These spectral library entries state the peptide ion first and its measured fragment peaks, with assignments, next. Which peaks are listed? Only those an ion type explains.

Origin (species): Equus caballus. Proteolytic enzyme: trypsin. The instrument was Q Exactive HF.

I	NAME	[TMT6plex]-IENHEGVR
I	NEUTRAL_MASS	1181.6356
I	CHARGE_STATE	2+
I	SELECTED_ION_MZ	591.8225
m/z	relative abundance [%]	label
110.07	66	Imm-H
112.09	9	Imm-R-NH3
157.10	7	int. GV
158.09	21	y1-NH3
175.12	100	y1
230.17	93	intact tag
252.11	7	int. NH
257.16	6	y2-NH3
267.11	10	int. HE
315.26	32	a1
331.21	85	y3
343.25	31	b1
362.20	34	b4^2+
381.15	10	int. ENH
418.21	7	b5-NH3^2+
426.72	35	b5^2+
443.22	6	y4-NH3
446.72	12	b6-NH3^2+
455.23	65	b6^2+
460.25	11	y4
472.30	30	b2
504.77	7	b7^2+
558.34	12	a3
580.28	5	y5-NH3
582.82	16	parent-H2O^2+
583.31	24	parent-NH3^2+
586.34	59	b3
597.31	18	y5
694.32	14	y6-NH3
695.40	26	a4
711.35	31	y6
723.40	32	b4
824.45	10	a5
840.39	41	y7
852.44	32	b5
909.46	21	b6
Confidence in the match: secure, 99%

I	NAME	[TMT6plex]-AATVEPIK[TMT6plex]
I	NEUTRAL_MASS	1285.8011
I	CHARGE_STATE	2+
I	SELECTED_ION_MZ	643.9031
m/z	relative abundance [%]	label
230.17	81	intact tag
273.21	8	a1
301.21	13	b1
344.25	4	a2
372.24	10	b2
376.28	28	y1
445.30	2	a3
473.29	13	b3
489.36	3	y2
544.36	38	a4
554.35	3	b4-H2O
572.36	100	b4
586.41	32	y3
673.41	4	a5
697.44	3	y4-H2O
701.40	21	b5
715.45	9	y4
798.45	3	b6
814.52	3	y5
911.54	3	b7
915.57	4	y6
986.61	4	y7
Confidence in the match: secure, 99%

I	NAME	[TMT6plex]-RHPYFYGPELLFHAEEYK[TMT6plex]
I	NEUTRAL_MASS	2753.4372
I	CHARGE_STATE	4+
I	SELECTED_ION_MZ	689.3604
m/z	relative abundance [%]	label
110.07	100	Imm-H
120.08	34	Imm-F
136.08	14	Imm-Y
155.08	4	int. GP
209.10	5	int. HA
227.10	4	int. PE
230.17	50	intact tag
284.12	4	int. GPE
285.13	4	int. FH
376.28	47	y1
539.34	10	y2
547.29	5	b6^2+
575.80	10	b7^2+
668.38	9	y3
745.39	25	b10^2+
797.42	14	y4
801.93	18	b11^2+
868.46	18	y5
875.47	6	b12^2+
1005.52	6	y6
Confidence in the match: secure, 99%

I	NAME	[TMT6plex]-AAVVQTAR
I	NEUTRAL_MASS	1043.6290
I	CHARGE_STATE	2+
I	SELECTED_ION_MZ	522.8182
m/z	relative abundance [%]	label
112.09	12	Imm-R-NH3
145.10	4	int. TA-CO
157.11	4	y1-H2O
158.09	27	y1-NH3
173.09	8	int. TA
175.12	100	y1
228.13	6	int. VQ
229.13	17	y2-NH3
230.17	62	intact tag
246.16	10	y2
273.21	14	a1
301.21	22	b1
330.18	9	y3-NH3
344.25	7	a2
347.20	4	y3
372.24	29	b2
443.32	8	a3
458.23	6	y4-NH3
471.31	66	b3
475.26	5	y4
513.81	34	parent-H2O^2+
570.38	47	b4
574.33	11	y5
673.40	10	y6
698.44	24	b5
744.44	20	y7
781.48	5	b6-H2O
799.49	12	b6
Confidence in the match: secure, 99%

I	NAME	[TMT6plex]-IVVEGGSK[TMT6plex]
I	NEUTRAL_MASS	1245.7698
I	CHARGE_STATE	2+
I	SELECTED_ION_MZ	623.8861
m/z	relative abundance [%]	label
230.17	100	intact tag
315.26	35	a1
343.25	50	b1
376.27	14	y1
414.33	6	a2
442.32	45	b2
463.31	7	y2
513.40	3	a3
520.33	6	y3
541.39	18	b3
577.35	36	y4
614.88	3	parent-H2O^2+
642.44	2	a4
670.43	14	b4
688.38	4	y5-H2O
706.39	26	y5
727.45	5	b5
784.48	5	b6
805.46	32	y6
871.51	3	b7
886.52	2	y7-H2O
904.53	37	y7
Confidence in the match: secure, 99%